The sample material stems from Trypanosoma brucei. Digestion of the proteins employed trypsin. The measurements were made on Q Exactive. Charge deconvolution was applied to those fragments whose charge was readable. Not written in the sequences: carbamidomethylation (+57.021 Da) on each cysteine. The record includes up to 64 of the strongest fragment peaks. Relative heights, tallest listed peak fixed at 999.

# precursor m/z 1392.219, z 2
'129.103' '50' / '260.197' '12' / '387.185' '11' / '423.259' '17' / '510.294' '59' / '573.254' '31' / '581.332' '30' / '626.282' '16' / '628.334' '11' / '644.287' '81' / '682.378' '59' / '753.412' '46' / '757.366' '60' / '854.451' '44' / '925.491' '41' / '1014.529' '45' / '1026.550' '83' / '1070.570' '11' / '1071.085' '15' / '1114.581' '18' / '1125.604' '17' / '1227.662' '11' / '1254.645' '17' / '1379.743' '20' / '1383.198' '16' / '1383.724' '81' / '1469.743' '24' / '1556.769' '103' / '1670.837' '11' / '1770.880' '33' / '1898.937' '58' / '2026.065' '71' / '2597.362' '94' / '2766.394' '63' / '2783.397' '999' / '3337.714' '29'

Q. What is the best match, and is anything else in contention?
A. ADSGLEALKQTLSSQEVTATATASYLK 0.99

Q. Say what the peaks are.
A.
129.103,y1-18
260.197,y2
387.185,int. SGLE
423.259,y3
510.294,y4
573.254,b6
581.332,y5
626.282,b7-18
644.287,b7
682.378,y6
753.412,y7
757.366,b8
854.451,y8
925.491,y9
1026.550,y10
1070.570,y20(2+)
1114.581,b11
1125.604,y11
1227.662,b12
1254.645,y12
1383.198,precursor-18(2+)
1383.724,precursor-17(2+)
1469.743,y14
1556.769,y15
1770.880,y17
1898.937,y18
2597.362,y25

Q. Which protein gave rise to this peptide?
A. Variant surface glycoprotein MITAT 1.2 (P26332), residues 102 to 128.

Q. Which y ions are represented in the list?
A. y2, y3, y4, y5, y6, y7, y8, y9, y10, y11, y12, y14, y15, y17, y18, y20 and y25.

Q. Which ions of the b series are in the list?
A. b6, b7, b8, b11 and b12.

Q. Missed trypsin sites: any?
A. Missed cleavages: 1; C-terminal to K9.